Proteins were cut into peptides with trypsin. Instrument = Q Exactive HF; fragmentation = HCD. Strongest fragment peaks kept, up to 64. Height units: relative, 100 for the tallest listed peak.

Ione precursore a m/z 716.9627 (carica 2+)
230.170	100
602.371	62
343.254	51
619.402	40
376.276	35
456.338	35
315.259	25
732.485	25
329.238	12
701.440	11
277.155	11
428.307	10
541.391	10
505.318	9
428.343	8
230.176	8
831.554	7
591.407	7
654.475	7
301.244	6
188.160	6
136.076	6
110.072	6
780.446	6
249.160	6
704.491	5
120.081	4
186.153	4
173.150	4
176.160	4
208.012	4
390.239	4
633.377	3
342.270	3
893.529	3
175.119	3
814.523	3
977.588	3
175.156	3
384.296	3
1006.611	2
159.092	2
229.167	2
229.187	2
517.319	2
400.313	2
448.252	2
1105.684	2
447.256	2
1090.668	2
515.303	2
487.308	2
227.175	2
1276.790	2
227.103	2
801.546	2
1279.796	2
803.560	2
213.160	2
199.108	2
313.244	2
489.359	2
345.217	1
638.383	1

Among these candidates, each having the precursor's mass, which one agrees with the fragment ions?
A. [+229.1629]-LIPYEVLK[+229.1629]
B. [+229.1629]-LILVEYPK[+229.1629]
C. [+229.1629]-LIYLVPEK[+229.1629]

C = [+229.1629]-LIYLVPEK[+229.1629]. b and y ions matched: 6 for A, 5 for B and 12 for C.

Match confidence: high, 99%
Fragment assignments: imm Y 136.076, PE-28 internal 199.108, LV internal 213.160, PE internal 227.103, intact tag 230.170, IY-28 internal 249.160, IY internal 277.155, a1 315.259, b1 343.254, y1 376.276, IYL internal 390.239, a2 428.343, b2 456.338, y2-18 487.308, y2 505.318, a3 591.407, y3 602.371, b3 619.402, y4 701.440, a4 704.491, b4 732.485, a5 803.560, y5 814.523, b5 831.554, y6 977.588, y7 1090.668